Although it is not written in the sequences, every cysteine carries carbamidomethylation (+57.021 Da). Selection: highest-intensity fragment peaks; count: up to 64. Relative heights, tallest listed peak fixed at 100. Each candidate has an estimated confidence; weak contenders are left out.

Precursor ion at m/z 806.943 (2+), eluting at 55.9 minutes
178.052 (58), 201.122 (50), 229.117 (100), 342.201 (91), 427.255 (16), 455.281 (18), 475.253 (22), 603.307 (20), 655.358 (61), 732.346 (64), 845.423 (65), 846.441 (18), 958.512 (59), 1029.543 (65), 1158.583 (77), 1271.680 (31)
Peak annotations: y4 475.25, y5 603.31, y6 732.35, y7 845.42, y8 958.51, y9 1029.54, y10 1158.58, y11 1271.68, b2 229.12, b3 342.20, b4 455.28, b6 655.36, a2 201.12, internal IIEA 427.26
Interpretation: DLIIEAILEQEQAK - almost certain
Mods: none; Calculated mass: 1611.8720 Da; Explained intensity: 91%; Cleavages seen: 9 of 13; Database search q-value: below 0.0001; Source protein: 3-hydroxybutyryl-CoA dehydrogenase (RAM_46290, A0A9R0P7E9); Protein positions: 71-84; Species: Amycolatopsis mediterranei

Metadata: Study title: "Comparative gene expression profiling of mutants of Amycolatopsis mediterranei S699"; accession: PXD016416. Species sampled: Amycolatopsis mediterranei S699. The sample: material: cells. The enzyme used for digestion was trypsin. The peptides were measured on Q Exactive.